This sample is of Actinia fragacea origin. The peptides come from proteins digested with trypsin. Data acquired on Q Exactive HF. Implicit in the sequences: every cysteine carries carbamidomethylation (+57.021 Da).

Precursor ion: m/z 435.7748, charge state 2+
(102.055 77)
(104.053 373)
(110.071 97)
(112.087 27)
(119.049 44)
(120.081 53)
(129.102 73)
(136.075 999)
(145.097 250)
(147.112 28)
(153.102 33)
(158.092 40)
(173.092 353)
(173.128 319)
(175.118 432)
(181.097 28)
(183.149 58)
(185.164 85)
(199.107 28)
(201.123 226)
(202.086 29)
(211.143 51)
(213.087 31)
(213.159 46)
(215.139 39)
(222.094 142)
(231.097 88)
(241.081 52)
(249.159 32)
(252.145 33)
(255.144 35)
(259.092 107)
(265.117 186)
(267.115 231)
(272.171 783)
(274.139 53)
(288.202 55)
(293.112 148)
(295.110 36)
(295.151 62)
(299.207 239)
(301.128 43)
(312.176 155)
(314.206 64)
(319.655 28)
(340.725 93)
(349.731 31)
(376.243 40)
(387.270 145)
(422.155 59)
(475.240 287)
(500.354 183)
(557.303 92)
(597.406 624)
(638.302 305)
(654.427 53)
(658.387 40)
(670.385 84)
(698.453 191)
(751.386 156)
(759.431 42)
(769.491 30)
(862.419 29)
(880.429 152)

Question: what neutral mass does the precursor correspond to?
Applying (m/z − 1.00728) × 2 yields 869.535 Da.

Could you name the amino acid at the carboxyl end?
R, that is, arginine.

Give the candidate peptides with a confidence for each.
TATPLVLR
Probability correct: 99%

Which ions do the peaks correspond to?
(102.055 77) ?
(104.053 373) ?
(110.071 97) ?
(112.087 27) imm(R-NH3)
(119.049 44) ?
(120.081 53) ?
(129.102 73) ?
(136.075 999) ?
(145.097 250) a2
(147.112 28) ?
(153.102 33) ?
(158.092 40) y1-NH3
(173.092 353) b2
(173.128 319) ?
(175.118 432) y1
(181.097 28) ?
(183.149 58) ?
(185.164 85) ?
(199.107 28) ?
(201.123 226) ?
(202.086 29) ?
(211.143 51) ?
(213.087 31) ?
(213.159 46) ?
(215.139 39) ?
(222.094 142) ?
(231.097 88) ?
(241.081 52) ?
(249.159 32) ?
(252.145 33) ?
(255.144 35) ?
(259.092 107) ?
(265.117 186) ?
(267.115 231) ?
(272.171 783) ?
(274.139 53) b3
(288.202 55) y2
(293.112 148) ?
(295.110 36) ?
(295.151 62) ?
(299.207 239) y5++
(301.128 43) ?
(312.176 155) ?
(314.206 64) ?
(319.655 28) ?
(340.725 93) y6-H2O++
(349.731 31) y6++
(376.243 40) y7-H2O++
(387.270 145) y3
(422.155 59) ?
(475.240 287) ?
(500.354 183) y4
(557.303 92) ?
(597.406 624) y5
(638.302 305) ?
(654.427 53) ?
(658.387 40) ?
(670.385 84) ?
(698.453 191) y6
(751.386 156) ?
(759.431 42) ?
(769.491 30) y7
(862.419 29) ?
(880.429 152) ?
Probably mixed in: MYEELYYHR (3+, m/z 435.20): b2 (295.110) | y2 (312.176) | y3 (475.240) | y4 (638.302) | y5 (751.386) | y6 (880.429)